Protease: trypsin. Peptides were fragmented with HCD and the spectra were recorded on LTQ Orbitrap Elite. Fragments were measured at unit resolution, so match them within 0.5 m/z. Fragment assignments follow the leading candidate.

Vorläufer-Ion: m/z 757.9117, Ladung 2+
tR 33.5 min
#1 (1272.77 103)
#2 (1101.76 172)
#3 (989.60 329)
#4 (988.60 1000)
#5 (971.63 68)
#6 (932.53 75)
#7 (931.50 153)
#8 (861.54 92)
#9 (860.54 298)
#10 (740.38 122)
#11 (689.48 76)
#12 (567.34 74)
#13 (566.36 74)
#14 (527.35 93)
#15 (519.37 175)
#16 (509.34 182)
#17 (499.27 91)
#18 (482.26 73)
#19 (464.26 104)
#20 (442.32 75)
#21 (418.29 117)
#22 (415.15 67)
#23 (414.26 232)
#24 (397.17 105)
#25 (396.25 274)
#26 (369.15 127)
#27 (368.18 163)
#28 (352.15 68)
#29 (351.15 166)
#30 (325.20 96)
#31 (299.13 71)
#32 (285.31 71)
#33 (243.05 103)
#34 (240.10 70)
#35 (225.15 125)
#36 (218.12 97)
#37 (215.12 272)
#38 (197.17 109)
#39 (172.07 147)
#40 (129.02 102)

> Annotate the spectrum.
y2+ +AK = 218.12, y4+ +SL = 418.29, y5+ +T = 519.37, y7+ +AV = 689.48, y9+ +GN = 860.54, y10+ +A = 931.50, y11+ +G = 988.60, y12+ +I = 1101.76, y14+ +GN = 1272.77, b2+ +EI = 243.05, b4+ +GN = 414.26, b5+ +I = 527.35, y11-NH3+ = 971.63, b2-H2O+ = 225.15, b4-H2O+ = 396.25, b5-H2O+ = 509.34, b6-H2O+ = 566.36, a2+ = 215.12, a5+ = 499.27, b4+ M+1 = 415.15, y9+ M+1 = 861.54, y10+ M+1 = 932.53, y11+ M+1 = 989.60

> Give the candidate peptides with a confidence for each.
EIGNIGAGNAVTSLAK (99%)

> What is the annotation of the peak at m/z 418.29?
m/z: 418.29 | Ion: y4+ | Description: the last 4 residues (SLAK), charge 1+